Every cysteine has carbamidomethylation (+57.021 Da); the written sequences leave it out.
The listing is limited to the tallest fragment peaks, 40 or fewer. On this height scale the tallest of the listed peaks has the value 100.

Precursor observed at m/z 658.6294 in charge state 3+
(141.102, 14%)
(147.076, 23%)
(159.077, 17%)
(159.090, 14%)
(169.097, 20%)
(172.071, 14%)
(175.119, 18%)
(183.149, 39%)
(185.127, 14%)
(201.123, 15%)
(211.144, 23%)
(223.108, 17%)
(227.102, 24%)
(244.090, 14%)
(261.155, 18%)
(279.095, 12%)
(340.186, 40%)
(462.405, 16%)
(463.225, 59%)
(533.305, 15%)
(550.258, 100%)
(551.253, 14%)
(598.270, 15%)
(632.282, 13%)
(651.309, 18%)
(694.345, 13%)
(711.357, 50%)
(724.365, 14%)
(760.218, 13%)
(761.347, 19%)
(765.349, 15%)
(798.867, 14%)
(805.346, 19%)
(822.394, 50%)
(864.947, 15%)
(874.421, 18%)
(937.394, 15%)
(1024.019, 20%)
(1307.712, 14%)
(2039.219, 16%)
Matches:
1. LPEIEEYYDGNTSSNSR	99%
Formula: C83H124N22O34; Share of listed intensity explained: 56%; From protein: ATP-dependent RNA helicase DDX50 (DDX50, Q9BQ39); Residues the ladder does not order: L1-P2, I4-E6, D9-G10, S14-S16
Fragment assignments:
172.07	int GN
175.12	y1+
183.15	a2+
211.14	b2+
223.11	y4-H2O++
227.10	int PE
279.10	int YD
340.19	b3+
463.23	y4+
550.26	y5+
598.27	int PEIEE
651.31	y6+
711.36	b6+
765.35	y7+
805.35	y8-NH3+
874.42	b7+
937.39	y9+

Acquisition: Organism of origin: Homo sapiens. Sample conditions: strain: U2OS; material: whole cell lysate; method: SILAC (light vs heavy arginine), Q Exactive Top10 DDA. Protease: trypsin. Fragmentation | HCD.